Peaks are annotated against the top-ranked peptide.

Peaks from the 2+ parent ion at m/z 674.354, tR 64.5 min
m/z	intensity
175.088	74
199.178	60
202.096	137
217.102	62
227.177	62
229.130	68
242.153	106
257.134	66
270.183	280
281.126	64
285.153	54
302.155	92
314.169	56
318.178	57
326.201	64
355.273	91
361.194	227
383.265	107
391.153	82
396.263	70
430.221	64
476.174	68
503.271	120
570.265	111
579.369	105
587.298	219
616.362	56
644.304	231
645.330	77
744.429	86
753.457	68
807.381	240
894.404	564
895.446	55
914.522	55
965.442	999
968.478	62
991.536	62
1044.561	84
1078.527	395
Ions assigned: y2 +WR at 361.194, y4 +PE at 587.298, y5 +G at 644.304, y6 +Y at 807.381, y7 +S at 894.404, y8 +A at 965.442, y9 +L at 1078.527, b3 +GVI at 270.183, b4 +L at 383.265, y4-NH3 at 570.265
Possible sequences:
1) GVILASYGPEWR [almost certain, 99%]
Modified residues: none | Bonds covered: 7 of 11 | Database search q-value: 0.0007 | Precursor neutral mass: 1346.693 Da | Specificity: one end was not made by the enzyme

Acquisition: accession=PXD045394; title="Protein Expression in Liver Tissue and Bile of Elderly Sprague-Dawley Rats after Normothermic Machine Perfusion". Organism(s): Rattus norvegicus. Sample details: strain: Sprague-Dawley; material: liver tissue. Proteolysis: trypsin. The spectra were recorded on impact II.